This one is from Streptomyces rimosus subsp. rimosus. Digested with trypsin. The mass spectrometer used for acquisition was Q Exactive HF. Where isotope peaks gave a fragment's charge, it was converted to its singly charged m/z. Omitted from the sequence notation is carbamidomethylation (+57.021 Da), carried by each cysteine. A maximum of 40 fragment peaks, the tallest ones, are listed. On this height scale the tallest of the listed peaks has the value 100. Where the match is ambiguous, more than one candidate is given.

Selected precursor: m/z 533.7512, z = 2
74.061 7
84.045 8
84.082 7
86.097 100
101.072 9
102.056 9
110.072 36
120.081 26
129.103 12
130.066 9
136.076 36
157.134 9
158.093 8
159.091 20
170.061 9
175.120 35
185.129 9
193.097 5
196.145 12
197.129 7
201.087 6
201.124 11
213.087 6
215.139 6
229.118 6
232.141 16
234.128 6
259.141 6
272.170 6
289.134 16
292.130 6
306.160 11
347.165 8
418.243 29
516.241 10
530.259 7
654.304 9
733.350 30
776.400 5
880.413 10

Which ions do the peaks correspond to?
immonium T: 74.061
immonium L/I: 86.097
immonium F: 120.081
y1-NH3: 158.093
immonium W: 159.091
y1: 175.120
internal-LT-H2O: 197.129
internal-LT: 215.139
y2: 232.141
a2: 306.160
y3: 347.165
y7: 733.350
y8: 880.413

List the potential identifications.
{"WFGLTDDGR": "99%"}